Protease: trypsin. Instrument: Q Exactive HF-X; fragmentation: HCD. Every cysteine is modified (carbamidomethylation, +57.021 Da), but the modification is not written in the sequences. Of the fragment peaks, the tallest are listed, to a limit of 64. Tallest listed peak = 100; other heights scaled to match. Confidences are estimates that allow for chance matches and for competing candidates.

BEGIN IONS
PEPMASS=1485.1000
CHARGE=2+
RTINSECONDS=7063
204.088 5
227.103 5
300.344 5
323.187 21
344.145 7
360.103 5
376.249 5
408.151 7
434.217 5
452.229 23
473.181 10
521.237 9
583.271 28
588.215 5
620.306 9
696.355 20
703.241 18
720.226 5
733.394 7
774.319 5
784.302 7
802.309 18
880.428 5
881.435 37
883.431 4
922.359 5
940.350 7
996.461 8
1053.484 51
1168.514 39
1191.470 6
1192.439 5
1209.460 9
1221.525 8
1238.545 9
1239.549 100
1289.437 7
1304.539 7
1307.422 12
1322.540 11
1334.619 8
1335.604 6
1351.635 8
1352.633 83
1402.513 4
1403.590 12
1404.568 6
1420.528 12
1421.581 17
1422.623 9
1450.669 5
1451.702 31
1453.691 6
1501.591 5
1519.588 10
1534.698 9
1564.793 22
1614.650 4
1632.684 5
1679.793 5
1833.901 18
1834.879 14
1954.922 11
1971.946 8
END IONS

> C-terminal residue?
K, that is, lysine.

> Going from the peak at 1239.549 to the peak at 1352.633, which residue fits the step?
Delta = 113.084; match: leucine or isoleucine (L/I) (residue mass 113.084).

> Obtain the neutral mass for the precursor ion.
2968.185 Da, i.e. (m/z − 1.00728) × 2.

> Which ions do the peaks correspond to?
y3	323.187
b3	344.145
int(EDD)	360.103
y4-H2O	434.217
y4	452.229
y5	583.271
b5	588.215
y6	696.355
b6	703.241
a7	774.319
b7-H2O	784.302
b7	802.309
y8	881.435
y9	996.461
y10	1053.484
y11	1168.514
y12	1239.549
b12-H3PO4	1307.422
y13-H2O	1334.619
y13-NH3	1335.604
y13	1352.633
b13-H3PO4	1420.528
y14	1451.702
b14-H3PO4	1519.588
y15	1564.793
b15-H3PO4	1632.684
y18	1833.901

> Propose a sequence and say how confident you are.
DDIEDDVS[+79.9663]S[+79.9663]PGDLVIADGDGQLMEGDK[+4.0251], probability 99%

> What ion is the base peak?
The peak at m/z 1239.549 is the ion y12, which here means the last 12 residues (ADGDGQLMEGDK), charge 1+.